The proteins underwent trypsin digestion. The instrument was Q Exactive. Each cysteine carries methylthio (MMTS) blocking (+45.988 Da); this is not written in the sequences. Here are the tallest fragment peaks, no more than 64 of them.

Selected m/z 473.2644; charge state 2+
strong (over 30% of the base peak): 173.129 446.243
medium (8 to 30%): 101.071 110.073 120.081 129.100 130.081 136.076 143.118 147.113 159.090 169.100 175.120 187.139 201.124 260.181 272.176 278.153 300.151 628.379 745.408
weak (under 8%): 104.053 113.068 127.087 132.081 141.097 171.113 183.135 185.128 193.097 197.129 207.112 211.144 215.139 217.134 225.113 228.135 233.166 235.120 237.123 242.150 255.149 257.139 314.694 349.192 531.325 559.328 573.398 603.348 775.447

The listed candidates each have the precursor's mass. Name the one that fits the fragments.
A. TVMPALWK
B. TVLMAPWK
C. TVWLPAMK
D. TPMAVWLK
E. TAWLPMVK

It's C: TVWLPAMK. Count of matched b and y ions: 3 for A, 3 for B, 7 for C, 1 for D and 1 for E.

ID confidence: confident, 99%
Peak labels: y1 +K (147.113) | y2 +M (278.153) | y3 +A (349.192) | y4 +P (446.243) | y5 +L (559.328) | y6 +W (745.408) | b2 +TV (201.124) | a2 (173.129) | internal LP (211.144) | immonium M (104.053) | immonium W (159.090)